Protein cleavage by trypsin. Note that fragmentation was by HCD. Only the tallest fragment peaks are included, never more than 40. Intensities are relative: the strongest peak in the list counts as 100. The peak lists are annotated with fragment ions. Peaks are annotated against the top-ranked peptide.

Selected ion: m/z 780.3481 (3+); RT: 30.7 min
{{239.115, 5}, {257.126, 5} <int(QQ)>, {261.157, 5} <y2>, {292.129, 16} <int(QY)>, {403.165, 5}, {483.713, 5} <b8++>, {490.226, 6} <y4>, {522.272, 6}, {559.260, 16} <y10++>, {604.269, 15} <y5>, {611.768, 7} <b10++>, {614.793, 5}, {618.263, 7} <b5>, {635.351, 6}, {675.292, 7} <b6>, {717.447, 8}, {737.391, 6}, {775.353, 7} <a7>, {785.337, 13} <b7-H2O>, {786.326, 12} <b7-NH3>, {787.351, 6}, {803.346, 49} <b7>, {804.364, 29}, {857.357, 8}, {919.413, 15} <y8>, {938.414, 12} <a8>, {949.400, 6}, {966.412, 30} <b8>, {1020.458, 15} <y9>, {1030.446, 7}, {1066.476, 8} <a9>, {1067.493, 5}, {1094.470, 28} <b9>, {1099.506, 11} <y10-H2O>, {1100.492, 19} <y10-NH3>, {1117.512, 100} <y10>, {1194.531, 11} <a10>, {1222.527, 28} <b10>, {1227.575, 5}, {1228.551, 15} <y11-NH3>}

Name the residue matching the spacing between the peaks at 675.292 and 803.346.
Observed 128.054, residue mass 128.059, matched to glutamine (Q).

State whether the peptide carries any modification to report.
No modification to report.

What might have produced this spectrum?
ESRMNGQYQQPTDSLNNDNK, high, 99%

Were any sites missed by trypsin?
Cleavage did not occur after R3; the total is 1.

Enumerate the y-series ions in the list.
y2, y4, y5, y8, y9 and y10.

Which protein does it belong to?
Ubiquitin carboxyl-terminal hydrolase 22 (USP22, Q9UPT9), residues 443 to 462.